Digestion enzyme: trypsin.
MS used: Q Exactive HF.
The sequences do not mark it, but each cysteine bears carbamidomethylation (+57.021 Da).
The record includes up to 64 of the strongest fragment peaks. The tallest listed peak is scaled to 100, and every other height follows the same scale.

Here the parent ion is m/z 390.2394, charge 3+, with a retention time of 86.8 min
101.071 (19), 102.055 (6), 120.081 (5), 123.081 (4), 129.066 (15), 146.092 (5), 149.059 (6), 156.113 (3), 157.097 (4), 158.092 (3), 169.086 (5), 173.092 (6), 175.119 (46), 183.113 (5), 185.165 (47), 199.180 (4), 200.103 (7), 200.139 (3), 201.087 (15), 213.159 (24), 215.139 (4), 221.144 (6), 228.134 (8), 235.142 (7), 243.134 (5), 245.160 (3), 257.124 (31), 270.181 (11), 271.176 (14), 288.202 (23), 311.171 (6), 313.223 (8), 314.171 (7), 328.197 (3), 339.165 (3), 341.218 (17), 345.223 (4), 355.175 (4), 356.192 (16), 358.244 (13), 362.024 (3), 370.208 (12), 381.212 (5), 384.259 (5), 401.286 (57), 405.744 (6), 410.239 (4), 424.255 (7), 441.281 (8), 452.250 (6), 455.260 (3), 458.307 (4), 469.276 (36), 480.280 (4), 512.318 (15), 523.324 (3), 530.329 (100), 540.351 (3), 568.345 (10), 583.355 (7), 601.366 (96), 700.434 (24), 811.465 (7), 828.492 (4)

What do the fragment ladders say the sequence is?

The precursor's neutral mass is 1167.696 Da, given m/z 390.2394 and charge 3+.

y fragments, read from the C-terminus, starting with one water and one proton (19.018):
y1 175.119: +156.101 = R
y2 288.202: +113.083 = L/I
y3 401.286: +113.084 = L/I
y4 530.329: +129.043 = E
y5 601.366: +71.037 = A
y6 700.434: +99.068 = V
y7 828.492: +128.058 = Q
The last y ion falls 340.21 short of MH+, which corresponds to unidentified residues

b-ion series, N-terminus onward, starting at 1.007 (a proton):
b2 213.159: +212.152 = tentatively L/I + V, order unknown
b3 270.181: +57.022 = G
b4 341.218: +71.037 = A
b5 469.276: +128.058 = Q
b6 568.345: +99.069 = V

Partial sequence: [gap 212.152]GAQVAELLR. Read L as L or I.

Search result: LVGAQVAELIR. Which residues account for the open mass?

The gap of 212.152 is LV, calculated 212.152.
The whole peptide comes to 1167.698 Da, against 1167.696 measured.

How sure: 0.99
Annotation: 101.071 = imm(Q), 102.055 = imm(E), 129.066 = internal GA, 157.097 = internal VG, 158.092 = y1-NH3, 173.092 = internal AE-CO, 175.119 = y1, 185.165 = a2, 200.103 = internal AQ, 200.139 = internal QV-CO, 201.087 = internal AE, 213.159 = b2, 215.139 = internal EL-CO, 228.134 = internal QV, 243.134 = internal EL, 257.124 = internal GAQ, 270.181 = b3, 271.176 = y2-NH3, 288.202 = y2, 313.223 = a4, 314.171 = internal AEL, 341.218 = b4, 356.192 = internal VGAQ, 370.208 = internal AQVA, 384.259 = y3-NH3, 401.286 = y3, 405.744 = y7-H2O^2+, 441.281 = a5, 452.250 = b5-NH3, 469.276 = b5, 512.318 = y4-H2O, 530.329 = y4, 540.351 = a6, 568.345 = b6, 583.355 = y5-H2O, 601.366 = y5, 700.434 = y6, 811.465 = y7-NH3, 828.492 = y7